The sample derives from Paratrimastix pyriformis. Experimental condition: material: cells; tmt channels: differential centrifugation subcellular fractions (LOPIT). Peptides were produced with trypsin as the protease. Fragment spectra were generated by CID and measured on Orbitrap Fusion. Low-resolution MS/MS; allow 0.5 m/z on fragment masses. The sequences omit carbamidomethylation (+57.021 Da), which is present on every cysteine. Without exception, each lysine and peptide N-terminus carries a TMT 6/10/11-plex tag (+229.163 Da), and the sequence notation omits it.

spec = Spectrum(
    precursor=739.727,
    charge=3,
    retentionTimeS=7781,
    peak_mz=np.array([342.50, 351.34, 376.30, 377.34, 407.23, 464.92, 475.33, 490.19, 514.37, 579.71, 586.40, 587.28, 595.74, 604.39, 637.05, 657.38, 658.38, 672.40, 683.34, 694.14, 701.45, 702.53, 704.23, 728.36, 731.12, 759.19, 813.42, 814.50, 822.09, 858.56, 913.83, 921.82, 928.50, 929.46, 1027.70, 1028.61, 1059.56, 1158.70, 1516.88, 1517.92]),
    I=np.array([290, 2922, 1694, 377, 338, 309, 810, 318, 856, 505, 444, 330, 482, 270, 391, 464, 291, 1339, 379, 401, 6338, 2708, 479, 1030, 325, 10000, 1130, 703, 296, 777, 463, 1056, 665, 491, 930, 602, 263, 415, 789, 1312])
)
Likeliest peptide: GIWAGVDVMDNEPQ[Deamidated]VK - high, 99%
Elemental formula: C93[13C]8H159N21[15N]2O30S | Backbone bonds with an ion: 8 of 15 | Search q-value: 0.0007 | Protein's organism: Paratrimastix pyriformis | Precursor neutral mass: 2216.159 Da | Residues the ladder does not order: G1-A4, G5-D7, D10-E12
Marked peaks:
y4²⁺	351.34
y1	376.30
y1 iso1	377.34
y2	475.33
b8²⁺	514.37
y8²⁺	595.74
y3	604.39
b4	657.38
y4-H2O	683.34
y4	701.45
y4 iso1	702.53
b12²⁺	759.19
b6 or y5-NH3	813.42
b15²⁺	921.82
b7	928.50
b7 iso1	929.46
b8	1027.70
b8 iso1	1028.61
y7	1059.56
b9	1158.70
b12	1516.88